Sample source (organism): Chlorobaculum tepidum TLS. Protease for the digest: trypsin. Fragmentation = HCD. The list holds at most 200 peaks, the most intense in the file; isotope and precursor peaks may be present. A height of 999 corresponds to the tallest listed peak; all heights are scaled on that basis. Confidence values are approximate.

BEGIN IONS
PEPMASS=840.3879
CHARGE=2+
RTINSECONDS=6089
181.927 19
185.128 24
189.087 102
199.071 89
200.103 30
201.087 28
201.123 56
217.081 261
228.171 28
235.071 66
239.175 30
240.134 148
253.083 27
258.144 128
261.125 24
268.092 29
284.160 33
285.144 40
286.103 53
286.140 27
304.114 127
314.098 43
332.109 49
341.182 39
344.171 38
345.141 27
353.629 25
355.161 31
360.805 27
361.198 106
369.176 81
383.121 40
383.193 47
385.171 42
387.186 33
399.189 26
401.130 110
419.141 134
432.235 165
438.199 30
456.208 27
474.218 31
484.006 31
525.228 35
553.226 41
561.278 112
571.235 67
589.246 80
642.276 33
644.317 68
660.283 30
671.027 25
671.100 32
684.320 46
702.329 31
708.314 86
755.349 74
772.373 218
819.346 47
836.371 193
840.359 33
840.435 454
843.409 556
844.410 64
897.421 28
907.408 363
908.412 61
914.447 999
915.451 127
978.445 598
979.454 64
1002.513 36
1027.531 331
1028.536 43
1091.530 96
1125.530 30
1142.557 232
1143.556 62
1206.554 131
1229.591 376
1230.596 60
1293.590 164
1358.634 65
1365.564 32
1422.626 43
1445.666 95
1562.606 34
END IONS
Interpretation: GLSESDIAAQM[Oxidation]EAWR
ID confidence: 0.99
Modified residues: oxidation on M11
Calculated mass: 1678.7621 Da
Share of listed intensity explained: 74%
Cleavages seen: 11 of 14
Species: Chlorobaculum tepidum
Explained peaks:
| m/z | ion |
|---|---|
| 240.134 | b3-H2O+ |
| 258.144 | b3+ |
| 286.103 | SES-H2O internal |
| 304.114 | SES internal |
| 314.098 | ESD-H2O internal |
| 332.109 | ESD internal |
| 344.171 | y2-NH3+ |
| 361.198 | y2+ |
| 369.176 | b4-H2O+ |
| 387.186 | b4+ |
| 419.141 | SESD internal |
| 432.235 | y3+ |
| 456.208 | b5-H2O+ |
| 474.218 | b5+ |
| 561.278 | y4+ |
| 571.235 | b6-H2O+ |
| 589.246 | b6+ |
| 644.317 | y5-CH4SO+ |
| 684.320 | b7-H2O+ |
| 702.329 | b7+ |
| 708.314 | y5+ |
| 772.373 | y6-CH4SO+ |
| 819.346 | y6-NH3+ |
| 836.371 | y6+ |
| 843.409 | y7-CH4SO+ |
| 844.410 | y7-CH4SO+ 13C |
| 907.408 | y7+ |
| 908.412 | y7+ 13C |
| 914.447 | y8-CH4SO+ |
| 915.451 | y8-CH4SO+ 13C |
| 978.445 | y8+ |
| 979.454 | y8+ 13C |
| 1027.531 | y9-CH4SO+ |
| 1028.536 | y9-CH4SO+ 13C |
| 1091.530 | y9+ |
| 1142.557 | y10-CH4SO+ |
| 1143.556 | y10-CH4SO+ 13C |
| 1206.554 | y10+ |
| 1229.591 | y11-CH4SO+ |
| 1230.596 | y11-CH4SO+ 13C |
| 1293.590 | y11+ |
| 1358.634 | y12-CH4SO+ |
| 1422.626 | y12+ |
| 1445.666 | y13-CH4SO+ |